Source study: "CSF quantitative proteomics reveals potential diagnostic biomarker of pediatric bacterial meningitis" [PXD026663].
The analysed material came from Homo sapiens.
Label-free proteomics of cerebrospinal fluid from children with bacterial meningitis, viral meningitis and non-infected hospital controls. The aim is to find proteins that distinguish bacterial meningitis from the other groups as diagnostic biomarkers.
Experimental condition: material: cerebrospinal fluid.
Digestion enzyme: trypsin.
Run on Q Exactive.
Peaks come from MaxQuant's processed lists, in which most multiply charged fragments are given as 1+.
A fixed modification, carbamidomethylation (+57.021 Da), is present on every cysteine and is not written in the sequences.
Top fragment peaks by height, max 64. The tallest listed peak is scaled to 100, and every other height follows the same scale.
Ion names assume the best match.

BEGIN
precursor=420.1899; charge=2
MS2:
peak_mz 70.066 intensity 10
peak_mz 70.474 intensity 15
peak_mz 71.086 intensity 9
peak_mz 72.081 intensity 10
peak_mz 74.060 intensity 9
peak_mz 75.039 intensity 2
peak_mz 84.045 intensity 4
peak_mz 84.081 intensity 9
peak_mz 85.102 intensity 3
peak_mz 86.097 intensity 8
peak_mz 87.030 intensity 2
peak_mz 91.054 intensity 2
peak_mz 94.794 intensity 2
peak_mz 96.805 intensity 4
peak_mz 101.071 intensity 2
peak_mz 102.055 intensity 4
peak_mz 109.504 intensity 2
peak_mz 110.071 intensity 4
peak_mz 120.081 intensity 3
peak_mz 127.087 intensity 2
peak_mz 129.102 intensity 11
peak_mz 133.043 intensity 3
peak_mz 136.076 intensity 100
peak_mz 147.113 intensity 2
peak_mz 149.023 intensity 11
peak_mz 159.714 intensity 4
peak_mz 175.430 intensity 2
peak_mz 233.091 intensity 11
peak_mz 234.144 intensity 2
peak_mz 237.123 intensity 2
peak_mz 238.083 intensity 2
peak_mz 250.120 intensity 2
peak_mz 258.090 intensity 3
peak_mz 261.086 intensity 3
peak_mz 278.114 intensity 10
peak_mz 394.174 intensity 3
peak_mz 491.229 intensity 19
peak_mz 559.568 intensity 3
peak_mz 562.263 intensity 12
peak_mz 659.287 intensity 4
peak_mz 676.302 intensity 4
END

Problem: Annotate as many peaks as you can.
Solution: 70.07 is immonium P | 84.08 is immonium K-NH3 | 129.10 is y1-H2O | 133.04 is immonium C(cam) | 136.08 is immonium Y | 147.11 is y1 | 234.14 is y2 | 250.12 is a2 | 258.09 is internal-PC | 261.09 is b2-NH3 | 278.11 is b2 | 394.17 is y3 | 491.23 is y4 | 562.26 is y5 | 659.29 is y6-NH3 | 676.30 is y6

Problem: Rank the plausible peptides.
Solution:
1. YNAPCSK	0.99